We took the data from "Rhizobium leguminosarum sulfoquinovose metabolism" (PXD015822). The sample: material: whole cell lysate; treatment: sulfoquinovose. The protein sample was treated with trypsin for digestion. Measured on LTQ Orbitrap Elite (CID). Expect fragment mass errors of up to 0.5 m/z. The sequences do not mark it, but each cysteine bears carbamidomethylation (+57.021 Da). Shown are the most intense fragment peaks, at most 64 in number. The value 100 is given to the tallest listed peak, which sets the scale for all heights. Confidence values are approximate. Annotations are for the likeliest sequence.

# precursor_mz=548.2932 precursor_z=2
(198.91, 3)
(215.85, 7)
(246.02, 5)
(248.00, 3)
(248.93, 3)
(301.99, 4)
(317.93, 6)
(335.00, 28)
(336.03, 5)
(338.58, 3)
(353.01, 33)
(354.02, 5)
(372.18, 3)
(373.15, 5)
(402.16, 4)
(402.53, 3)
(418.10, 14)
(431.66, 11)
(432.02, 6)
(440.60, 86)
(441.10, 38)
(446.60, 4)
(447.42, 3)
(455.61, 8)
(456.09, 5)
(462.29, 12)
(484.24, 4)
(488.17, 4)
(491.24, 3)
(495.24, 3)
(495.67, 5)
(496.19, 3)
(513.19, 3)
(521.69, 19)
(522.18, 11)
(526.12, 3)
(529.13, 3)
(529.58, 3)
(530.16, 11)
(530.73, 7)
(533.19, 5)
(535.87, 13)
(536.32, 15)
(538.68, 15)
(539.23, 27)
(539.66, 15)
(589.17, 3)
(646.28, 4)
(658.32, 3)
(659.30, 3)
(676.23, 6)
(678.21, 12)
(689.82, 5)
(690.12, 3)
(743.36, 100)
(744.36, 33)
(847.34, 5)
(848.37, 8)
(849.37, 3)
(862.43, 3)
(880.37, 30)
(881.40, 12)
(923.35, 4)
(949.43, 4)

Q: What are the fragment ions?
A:
ion	m/z
b2-17	198.91
y2	248.00
b3-18	335.00
b3	353.01
b3 iso1	354.02
y4	418.10
y8-18^2	431.66
b4-18	432.02
y8^2	440.60
y5	533.19
parent-18^2	539.23
y6	646.28
b6	678.21
y7	743.36
y7 iso1	744.36
b8	848.37
b8 iso1	849.37
y8-18	862.43
y8	880.37
y8 iso1	881.40
b9	949.43

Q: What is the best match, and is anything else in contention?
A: SQHPLDAVTK, very high, 99%

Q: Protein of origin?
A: Alkylhydroperoxidase (A4U53_34345, A0A179BAY4, Rhizobium leguminosarum), residues 142 to 151; number of other genes with the same peptide: 2.